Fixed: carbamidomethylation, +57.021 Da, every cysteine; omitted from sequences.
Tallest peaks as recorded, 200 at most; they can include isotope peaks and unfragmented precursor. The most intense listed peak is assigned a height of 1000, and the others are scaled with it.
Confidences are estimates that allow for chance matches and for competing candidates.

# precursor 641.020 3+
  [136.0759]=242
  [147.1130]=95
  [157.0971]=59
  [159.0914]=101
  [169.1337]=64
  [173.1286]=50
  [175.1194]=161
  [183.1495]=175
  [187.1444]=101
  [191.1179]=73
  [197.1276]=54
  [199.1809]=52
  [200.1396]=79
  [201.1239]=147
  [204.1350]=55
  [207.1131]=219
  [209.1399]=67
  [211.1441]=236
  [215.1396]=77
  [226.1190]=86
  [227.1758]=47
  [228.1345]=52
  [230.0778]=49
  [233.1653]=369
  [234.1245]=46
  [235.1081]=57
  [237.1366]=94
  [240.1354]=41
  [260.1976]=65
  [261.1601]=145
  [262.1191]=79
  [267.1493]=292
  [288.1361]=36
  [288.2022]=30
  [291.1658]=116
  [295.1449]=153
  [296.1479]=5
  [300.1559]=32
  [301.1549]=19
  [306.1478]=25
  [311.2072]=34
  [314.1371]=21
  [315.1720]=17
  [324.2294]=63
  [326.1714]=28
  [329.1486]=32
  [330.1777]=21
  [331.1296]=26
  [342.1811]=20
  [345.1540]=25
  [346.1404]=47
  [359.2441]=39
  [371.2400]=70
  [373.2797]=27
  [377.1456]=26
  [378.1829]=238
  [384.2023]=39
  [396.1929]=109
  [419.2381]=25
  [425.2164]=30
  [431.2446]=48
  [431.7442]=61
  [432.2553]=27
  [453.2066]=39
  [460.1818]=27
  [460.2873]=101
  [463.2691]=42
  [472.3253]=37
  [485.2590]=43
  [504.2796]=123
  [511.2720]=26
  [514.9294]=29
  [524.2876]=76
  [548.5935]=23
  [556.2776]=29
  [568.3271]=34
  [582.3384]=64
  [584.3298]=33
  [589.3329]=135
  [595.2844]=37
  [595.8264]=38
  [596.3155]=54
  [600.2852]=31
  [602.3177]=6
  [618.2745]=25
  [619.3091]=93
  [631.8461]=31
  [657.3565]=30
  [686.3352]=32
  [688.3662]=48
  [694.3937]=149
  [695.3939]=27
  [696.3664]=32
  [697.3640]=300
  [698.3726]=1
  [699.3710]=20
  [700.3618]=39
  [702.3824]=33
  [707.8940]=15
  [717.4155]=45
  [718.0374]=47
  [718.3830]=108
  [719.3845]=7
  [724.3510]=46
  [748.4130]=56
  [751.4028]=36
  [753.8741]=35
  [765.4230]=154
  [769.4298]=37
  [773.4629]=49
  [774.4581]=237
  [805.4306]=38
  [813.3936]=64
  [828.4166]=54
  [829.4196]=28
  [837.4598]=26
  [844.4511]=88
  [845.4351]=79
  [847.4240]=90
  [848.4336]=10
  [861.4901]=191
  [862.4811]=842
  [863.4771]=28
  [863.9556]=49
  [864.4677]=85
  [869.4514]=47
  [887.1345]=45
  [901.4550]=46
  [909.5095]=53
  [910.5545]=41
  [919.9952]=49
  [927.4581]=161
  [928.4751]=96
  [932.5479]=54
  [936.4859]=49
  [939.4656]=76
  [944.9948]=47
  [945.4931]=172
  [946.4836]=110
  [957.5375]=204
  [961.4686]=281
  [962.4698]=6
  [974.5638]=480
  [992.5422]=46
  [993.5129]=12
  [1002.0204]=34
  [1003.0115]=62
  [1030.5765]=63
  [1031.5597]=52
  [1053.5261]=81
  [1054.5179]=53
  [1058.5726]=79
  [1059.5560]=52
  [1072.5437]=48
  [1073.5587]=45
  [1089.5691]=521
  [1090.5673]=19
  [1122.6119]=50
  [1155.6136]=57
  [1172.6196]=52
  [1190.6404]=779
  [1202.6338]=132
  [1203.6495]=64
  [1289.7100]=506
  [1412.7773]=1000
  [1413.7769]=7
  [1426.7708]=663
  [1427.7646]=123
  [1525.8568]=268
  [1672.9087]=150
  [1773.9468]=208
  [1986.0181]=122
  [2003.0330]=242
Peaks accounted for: y1 +K 147.1130, y2 +G 204.1350, y3 +S 291.1658, y6 +GGV 504.2796, y7 +D 619.3091, y8 +V 718.3830, y9 +E 847.4240, y10 +N 961.4686, y11 +K 1089.5691, y12 +I 1202.6338, y14 +PL 1412.7773, y15 +I 1525.8568, y17 +FT 1773.9468, b2 +FF 295.1449, b3 +T 396.1929, y7-H2O++ 301.1549, y8-H2O 700.3618, y11-NH3 1072.5437, y16-NH3++ 805.4306, b3-H2O 378.1829, a2 267.1493, DGG internal 230.0778, IPL internal 324.2294, VDGG internal 329.1486, b2 isotope 296.1479, y8 isotope 719.3845, y9 isotope 848.4336, y10 isotope 962.4698, y11 isotope 1090.5673, y14 isotope 1413.7769
Possible identities:
* FFTIPLIKNEVDGGVSGK (near certain)
Modified residues: none | Chemical formula: C89H141N21O26 | Theoretical neutral mass: 1920.0357 Da | Matched intensity: 25% | Bonds covered: 14 of 17 | Protein match: Heat shock protein homolog SSE1 (MSI3, Q96VB9) | Protein positions: 87-104 | Neutral mass: 1920.038 Da

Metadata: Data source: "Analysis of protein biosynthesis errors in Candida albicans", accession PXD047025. Sampled organism(s): Candida albicans. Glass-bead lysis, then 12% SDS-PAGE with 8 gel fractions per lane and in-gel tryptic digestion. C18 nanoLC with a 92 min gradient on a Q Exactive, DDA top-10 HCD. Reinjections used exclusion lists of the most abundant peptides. Conditions of this sample: strain: T0; genotype: wild type; material: cells; medium: YPD; time: exponential phase (OD 1.0-1.5). The protease here was trypsin. Source instrument: Q Exactive.